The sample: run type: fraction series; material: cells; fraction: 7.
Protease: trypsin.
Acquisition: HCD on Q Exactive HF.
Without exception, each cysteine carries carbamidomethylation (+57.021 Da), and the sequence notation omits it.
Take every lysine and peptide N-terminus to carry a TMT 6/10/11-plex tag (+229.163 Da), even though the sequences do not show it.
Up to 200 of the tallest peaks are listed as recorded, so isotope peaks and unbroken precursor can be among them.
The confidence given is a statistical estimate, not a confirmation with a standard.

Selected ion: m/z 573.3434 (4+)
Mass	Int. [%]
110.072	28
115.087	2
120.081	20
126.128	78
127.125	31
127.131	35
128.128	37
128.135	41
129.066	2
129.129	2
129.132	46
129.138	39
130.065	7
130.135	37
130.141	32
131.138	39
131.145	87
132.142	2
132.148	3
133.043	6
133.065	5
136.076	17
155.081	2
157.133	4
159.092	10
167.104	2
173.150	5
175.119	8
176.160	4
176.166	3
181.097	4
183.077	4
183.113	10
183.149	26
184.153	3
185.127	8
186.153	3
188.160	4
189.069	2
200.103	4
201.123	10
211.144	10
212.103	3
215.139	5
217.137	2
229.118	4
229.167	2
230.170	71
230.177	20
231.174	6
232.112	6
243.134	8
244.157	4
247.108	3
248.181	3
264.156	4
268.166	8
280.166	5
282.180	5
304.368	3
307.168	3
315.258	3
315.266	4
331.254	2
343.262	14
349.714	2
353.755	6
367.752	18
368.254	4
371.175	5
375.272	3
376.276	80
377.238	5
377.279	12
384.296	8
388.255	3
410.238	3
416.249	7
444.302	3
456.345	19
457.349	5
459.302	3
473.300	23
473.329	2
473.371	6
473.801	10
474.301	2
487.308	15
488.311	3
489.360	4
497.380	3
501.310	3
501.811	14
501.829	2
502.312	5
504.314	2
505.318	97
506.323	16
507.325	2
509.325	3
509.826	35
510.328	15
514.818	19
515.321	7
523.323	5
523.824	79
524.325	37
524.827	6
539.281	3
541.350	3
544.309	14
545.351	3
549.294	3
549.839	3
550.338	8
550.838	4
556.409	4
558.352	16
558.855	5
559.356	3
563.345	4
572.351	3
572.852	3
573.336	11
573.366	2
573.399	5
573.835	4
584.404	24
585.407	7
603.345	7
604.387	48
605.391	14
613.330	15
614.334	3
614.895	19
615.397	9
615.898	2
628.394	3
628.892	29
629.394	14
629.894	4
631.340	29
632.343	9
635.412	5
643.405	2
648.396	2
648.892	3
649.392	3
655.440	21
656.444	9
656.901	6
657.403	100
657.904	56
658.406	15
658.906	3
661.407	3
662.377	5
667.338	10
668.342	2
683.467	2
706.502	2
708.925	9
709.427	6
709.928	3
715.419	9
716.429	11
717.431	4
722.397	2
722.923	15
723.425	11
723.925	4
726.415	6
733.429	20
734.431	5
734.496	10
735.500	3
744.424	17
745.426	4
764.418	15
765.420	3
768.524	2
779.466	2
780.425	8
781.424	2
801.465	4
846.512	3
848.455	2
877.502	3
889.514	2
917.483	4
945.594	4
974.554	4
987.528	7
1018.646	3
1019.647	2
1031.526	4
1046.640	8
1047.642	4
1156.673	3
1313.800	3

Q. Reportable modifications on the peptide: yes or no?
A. Negative.

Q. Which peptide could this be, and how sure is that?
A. FKPNTPIGMLEVEK (0.99)

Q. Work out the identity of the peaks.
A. 120.081 is imm. F, 126.128 is reporter ion, 127.125 is reporter ion, 127.131 is reporter ion, 128.128 is reporter ion, 128.135 is reporter ion, 129.129 is reporter ion, 129.132 is reporter ion, 129.138 is reporter ion, 130.135 is reporter ion, 130.141 is reporter ion, 131.138 is reporter ion, 131.145 is reporter ion, 132.142 is reporter ion 13C, 132.148 is reporter ion 13C, 183.149 is PI-CO internal, 184.153 is PI-CO internal 13C, 189.069 is GM internal, 201.123 is EV-CO internal, 211.144 is PI internal, 212.103 is PN internal, 215.139 is LE-CO internal, 229.118 is EV internal, 230.170 is tag ion, 231.174 is tag ion 13C, 243.134 is LE internal, 244.157 is y2-H2O++, 268.166 is PIG internal, 367.752 is b2++, 368.254 is b2++ 13C, 376.276 is y1, 377.238 is b1, 377.279 is y1 13C, 473.300 is b4++, 473.801 is b4++ 13C, 474.301 is b4++ 13C2, 487.308 is y2-H2O, 488.311 is y2-H2O 13C, 505.318 is y2, 506.323 is y2 13C, 507.325 is y2 13C2, 514.818 is b5-H2O++, 515.321 is b5-H2O++ 13C, 523.824 is b5++, 524.325 is b5++ 13C, 524.827 is b5++ 13C2, 563.345 is b6-H2O++, 604.387 is y3, 605.391 is y3 13C, 628.892 is b7++, 629.394 is b7++ 13C, 629.894 is b7++ 13C2, 648.396 is b8-H2O++, 648.892 is b8-NH3++, 649.392 is b8-NH3++ 13C, 657.403 is b8++, 657.904 is b8++ 13C, 658.406 is b8++ 13C2, 658.906 is b8++ 13C3, 706.502 is a2, 715.419 is y4-H2O, 722.923 is b9++, 723.425 is b9++ 13C, 723.925 is b9++ 13C2, 733.429 is y4, 734.431 is y4 13C, 734.496 is b2, 735.500 is b2 13C, 779.466 is b10++, 846.512 is y5, 945.594 is b4, 1018.646 is a5, 1019.647 is a5 13C, 1046.640 is b5, 1047.642 is b5 13C, 1313.800 is b8

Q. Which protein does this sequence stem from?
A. Cordon-bleu protein-like 1 (COBLL1, Q53SF7), residues 112 to 125.

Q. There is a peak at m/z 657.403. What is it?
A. That peak, m/z 657.403, is b8++: the first 8 residues (FKPNTPIG), charge 2+.

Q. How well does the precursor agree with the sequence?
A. +3.0 ppm, based on a calculated m/z of 573.3417.